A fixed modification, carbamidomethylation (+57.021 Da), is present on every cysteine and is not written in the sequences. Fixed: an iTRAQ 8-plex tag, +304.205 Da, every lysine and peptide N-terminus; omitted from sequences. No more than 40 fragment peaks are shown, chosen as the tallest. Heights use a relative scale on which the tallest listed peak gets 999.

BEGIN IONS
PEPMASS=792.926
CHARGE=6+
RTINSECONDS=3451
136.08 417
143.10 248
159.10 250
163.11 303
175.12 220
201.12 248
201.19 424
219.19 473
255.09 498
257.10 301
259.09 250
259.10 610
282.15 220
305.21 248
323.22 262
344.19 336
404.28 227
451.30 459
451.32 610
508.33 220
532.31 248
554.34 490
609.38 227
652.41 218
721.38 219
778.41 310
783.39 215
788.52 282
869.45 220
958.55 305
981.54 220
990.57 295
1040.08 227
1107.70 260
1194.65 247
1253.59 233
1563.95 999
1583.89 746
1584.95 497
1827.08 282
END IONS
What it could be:
#1 RVPILSHPVFLPPSAYIDSLDDFADSPFILVTESGNSK: 60%
#2 other: 40%
Neutral mass: 4751.512 Da
Fragment ions:
m/z 136.08: imm(Y)
m/z 451.32: y1
m/z 554.34: b7^2
m/z 652.41: y3
m/z 958.55: b15^2
m/z 1040.08: b16^2
m/z 1107.70: b7
m/z 1563.95: b11
m/z 1827.08: b14-H2O

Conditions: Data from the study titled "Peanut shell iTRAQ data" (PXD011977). The sample was prepared from Arachis hypogaea. iTRAQ-labelled peptides pooled, fractionated by high-pH (pH 9.8) reversed-phase HPLC on a Prominence system, fractions analysed on a TripleTOF 5600. Recorded for this sample: run type: fraction series; material: shell; extract: high-pH reversed-phase peptide fraction; itraq channels: mixed treatment conditions. The digesting enzyme was trypsin. Instrument = TripleTOF 5600.